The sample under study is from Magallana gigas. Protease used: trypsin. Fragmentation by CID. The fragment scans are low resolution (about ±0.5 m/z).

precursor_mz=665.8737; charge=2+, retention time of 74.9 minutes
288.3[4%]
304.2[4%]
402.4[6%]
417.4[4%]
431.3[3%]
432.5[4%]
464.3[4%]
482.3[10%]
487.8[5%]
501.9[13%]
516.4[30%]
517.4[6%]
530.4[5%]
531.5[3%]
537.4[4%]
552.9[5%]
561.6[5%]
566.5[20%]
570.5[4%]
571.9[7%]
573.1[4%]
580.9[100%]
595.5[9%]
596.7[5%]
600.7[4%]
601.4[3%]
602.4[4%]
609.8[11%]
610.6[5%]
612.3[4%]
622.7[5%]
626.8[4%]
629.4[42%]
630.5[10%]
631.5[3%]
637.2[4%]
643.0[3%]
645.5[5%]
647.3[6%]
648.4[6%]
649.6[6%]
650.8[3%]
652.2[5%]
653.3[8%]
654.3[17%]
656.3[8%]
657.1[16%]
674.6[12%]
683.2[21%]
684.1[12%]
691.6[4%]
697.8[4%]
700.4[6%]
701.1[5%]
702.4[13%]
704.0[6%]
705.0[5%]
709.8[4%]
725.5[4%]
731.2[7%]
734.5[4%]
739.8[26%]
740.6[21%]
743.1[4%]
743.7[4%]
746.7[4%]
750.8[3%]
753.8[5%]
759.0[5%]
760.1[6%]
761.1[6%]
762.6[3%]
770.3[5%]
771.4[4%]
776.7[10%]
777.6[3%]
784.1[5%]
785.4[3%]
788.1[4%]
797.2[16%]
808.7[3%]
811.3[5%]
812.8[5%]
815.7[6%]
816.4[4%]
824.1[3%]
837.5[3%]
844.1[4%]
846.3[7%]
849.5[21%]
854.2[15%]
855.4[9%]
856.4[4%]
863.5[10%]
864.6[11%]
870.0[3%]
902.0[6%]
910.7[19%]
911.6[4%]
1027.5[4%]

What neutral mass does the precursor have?
M = (m/z − 1.00728) × 2 = 1329.733 Da.

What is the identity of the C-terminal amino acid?
R (arginine).

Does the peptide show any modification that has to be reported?
Negative.

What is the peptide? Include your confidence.
* GIPTIFGEVLER (very high)

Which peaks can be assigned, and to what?
y_2 = 304.2, y_4 = 516.4, y_6 = 702.4, y_7 = 849.5, y_10²⁺ = 580.9, b_5 = 482.3, b_6 = 629.4, b_5-H2O = 464.3, parent-H2O²⁺ = 657.1, y_4 iso1 = 517.4, b_6 iso1 = 630.5

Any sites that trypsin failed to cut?
The peptide contains none.